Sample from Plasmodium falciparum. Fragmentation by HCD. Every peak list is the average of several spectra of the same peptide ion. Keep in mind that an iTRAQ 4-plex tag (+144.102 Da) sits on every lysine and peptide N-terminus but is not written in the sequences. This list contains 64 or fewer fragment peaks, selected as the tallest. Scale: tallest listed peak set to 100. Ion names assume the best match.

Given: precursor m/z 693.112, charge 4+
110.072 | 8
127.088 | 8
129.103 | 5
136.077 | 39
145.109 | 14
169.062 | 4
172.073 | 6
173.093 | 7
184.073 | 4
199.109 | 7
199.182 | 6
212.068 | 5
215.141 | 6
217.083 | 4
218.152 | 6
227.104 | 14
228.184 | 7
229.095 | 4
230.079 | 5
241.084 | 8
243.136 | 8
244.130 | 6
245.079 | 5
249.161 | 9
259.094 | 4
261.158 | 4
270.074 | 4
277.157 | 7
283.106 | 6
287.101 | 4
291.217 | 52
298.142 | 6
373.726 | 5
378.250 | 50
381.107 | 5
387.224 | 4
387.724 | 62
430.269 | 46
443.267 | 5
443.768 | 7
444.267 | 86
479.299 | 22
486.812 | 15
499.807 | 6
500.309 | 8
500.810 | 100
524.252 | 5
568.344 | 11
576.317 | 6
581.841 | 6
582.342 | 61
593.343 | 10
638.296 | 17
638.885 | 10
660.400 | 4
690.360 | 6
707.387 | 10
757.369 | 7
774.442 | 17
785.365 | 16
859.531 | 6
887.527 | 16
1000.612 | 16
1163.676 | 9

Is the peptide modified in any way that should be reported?
Modifications to report: none.

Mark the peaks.
y1 +K 291.217; y2 +S 378.250; y3 +T 479.299; y4 +N 593.343; y5 +N 707.387; b3 +NKE 660.400; b4 +N 774.442; b4(2+) 387.724; b5 +I 887.527; b5(2+) 444.267; b6 +L 1000.612; b6(2+) 500.810; b7 +Y 1163.676; b7(2+) 582.342; b8(2+) +I 638.885; y4-NH3 576.317; y5-NH3 690.360; y8-H2O(2+) 524.252; a5 859.531; int(GN) 172.073; int(IE-CO) 215.141; int(DE-CO) 217.083; int(NN) 229.095; int(ND) 230.079; int(EE-H2O) 241.084; int(IE) 243.136; int(DE) 245.079; int(LY-CO) 249.161; int(EE) 259.094; int(LY) 277.157; int(GND) 287.101; Y immonium 136.077; tag ion 145.109

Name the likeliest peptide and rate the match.
NKENILYIIEEGNDENNTSK (99%)

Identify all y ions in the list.
y1, y2, y3, y4 and y5.

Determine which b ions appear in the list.
b3, b4, b5, b6, b7 and b8.